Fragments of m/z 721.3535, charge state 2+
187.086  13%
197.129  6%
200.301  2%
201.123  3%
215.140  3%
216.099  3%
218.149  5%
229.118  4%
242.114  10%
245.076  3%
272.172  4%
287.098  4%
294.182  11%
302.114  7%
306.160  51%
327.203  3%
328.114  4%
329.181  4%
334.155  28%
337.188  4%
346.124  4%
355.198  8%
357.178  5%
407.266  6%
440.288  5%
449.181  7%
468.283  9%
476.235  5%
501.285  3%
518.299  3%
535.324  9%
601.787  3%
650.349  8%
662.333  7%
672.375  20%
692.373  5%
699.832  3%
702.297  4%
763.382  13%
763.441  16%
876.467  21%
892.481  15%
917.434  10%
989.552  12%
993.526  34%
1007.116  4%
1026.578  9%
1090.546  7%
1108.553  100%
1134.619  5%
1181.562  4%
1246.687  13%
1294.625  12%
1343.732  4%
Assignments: 294.18 (y2 +FK) | 407.27 (y3 +L) | 535.32 (y4 +Q) | 650.35 (y5 +D) | 763.44 (y6 +L) | 892.48 (y7 +E) | 993.53 (y8 +T) | 1108.55 (y9 +D) | 1294.63 (y10 +W) | 334.16 (b2 +FW) | 449.18 (b3 +D) | 518.30 (y4-NH3) | 1090.55 (y9-H2O) | 306.16 (a2) | 201.12 (int. LD-CO) | 229.12 (int. LD) | 302.11 (int. WD) | 328.11 (int. DTE-H2O) | 346.12 (int. DTE) | 357.18 (int. LDQ)
Leading candidate: FWDTELDQLFK 99%
Elemental formula: C69H96N14O20
Intensity explained: 59%
Backbone bonds with an ion: 9 of 10
Precursor neutral mass: 1440.692 Da
Residues the ladder does not order: F10-K11

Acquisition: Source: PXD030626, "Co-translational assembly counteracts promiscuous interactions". The sample comes from Saccharomyces cerevisiae. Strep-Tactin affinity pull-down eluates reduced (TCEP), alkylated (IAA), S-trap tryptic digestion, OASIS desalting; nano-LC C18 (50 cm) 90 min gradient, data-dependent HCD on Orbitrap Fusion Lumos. Experimental condition: material: affinity pull-down eluate. Enzymatic digestion was performed using trypsin. MS/MS acquired on Orbitrap Fusion Lumos. Where isotope peaks gave a fragment's charge, it was converted to its singly charged m/z.